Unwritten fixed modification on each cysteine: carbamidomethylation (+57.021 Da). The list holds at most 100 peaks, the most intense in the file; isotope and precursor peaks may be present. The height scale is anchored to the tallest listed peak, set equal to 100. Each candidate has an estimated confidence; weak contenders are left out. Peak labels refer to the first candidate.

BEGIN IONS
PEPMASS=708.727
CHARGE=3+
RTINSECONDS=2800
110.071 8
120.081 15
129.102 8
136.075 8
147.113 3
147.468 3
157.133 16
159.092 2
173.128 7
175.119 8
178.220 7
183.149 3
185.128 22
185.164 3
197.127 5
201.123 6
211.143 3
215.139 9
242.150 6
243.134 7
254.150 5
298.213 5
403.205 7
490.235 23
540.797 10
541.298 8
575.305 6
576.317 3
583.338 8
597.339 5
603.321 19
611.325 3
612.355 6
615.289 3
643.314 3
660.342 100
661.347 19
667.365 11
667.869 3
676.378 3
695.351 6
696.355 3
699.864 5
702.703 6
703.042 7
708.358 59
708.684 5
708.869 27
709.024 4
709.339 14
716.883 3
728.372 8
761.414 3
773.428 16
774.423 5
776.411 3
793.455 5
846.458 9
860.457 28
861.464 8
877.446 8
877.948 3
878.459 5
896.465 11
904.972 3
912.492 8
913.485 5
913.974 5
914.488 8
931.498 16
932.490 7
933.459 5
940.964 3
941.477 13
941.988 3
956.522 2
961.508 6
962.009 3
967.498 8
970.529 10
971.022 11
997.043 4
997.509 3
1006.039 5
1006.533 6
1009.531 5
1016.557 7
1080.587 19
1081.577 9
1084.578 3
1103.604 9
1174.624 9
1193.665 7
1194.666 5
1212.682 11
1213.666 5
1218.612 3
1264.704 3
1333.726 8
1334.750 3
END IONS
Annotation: [(175.119, "y1 +R"), (403.205, "y3 +NN"), (490.235, "y4 +S"), (603.321, "y5 +L"), (660.342, "y6 +G"), (773.428, "y7 +L"), (860.457, "y8 +S"), (931.498, "y9 +A"), (1212.682, "y12 +PAL"), (913.974, "y18++"), (970.529, "y19++ +L"), (1006.039, "y20++ +A"), (185.128, "b2 +LA"), (298.213, "b3 +L"), (912.492, "b9"), (1009.531, "b10 +P"), (1080.587, "b11 +A"), (540.797, "b11++"), (1193.665, "b12 +L"), (597.339, "b12++"), (1264.704, "b13 +A"), (676.378, "b14++ +S"), (761.414, "b16++ +LG"), (643.314, "y6-NH3"), (716.883, "y14-H2O++"), (904.972, "y18-H2O++"), (961.508, "y19-H2O++"), (997.043, "y20-H2O++"), (997.509, "y20-NH3++"), (1333.726, "b14-H2O"), (667.365, "b14-H2O++"), (157.133, "a2"), (173.128, "int SL-CO"), (201.123, "int SL"), (242.150, "int ALG"), (110.071, "immonium H"), (120.081, "immonium F"), (541.298, "b11++ isotope"), (661.347, "y6 isotope"), (667.869, "b14-H2O++ isotope"), (774.423, "y7 isotope"), (861.464, "y8 isotope"), (913.485, "b9 isotope"), (914.488, "y18++ isotope"), (932.490, "y9 isotope"), (962.009, "y19-H2O++ isotope"), (971.022, "y19++ isotope"), (1006.533, "y20++ isotope"), (1081.577, "b11 isotope"), (1194.666, "b12 isotope"), (1213.666, "y12 isotope"), (1334.750, "b14-H2O isotope")]
Shortlist:
1. LALGTFAHTPALASLGLSNNR (confidence 99%)
Calculated monoisotopic mass: 2123.1487 Da; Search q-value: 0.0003; Cleavage: one end was not made by the enzyme

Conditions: Sample conditions: run type: standard; material: synthetic tryptic peptide pool. MS/MS on Orbitrap Fusion ETD, fragmentation by HCD. Sample: chemically synthesised peptides.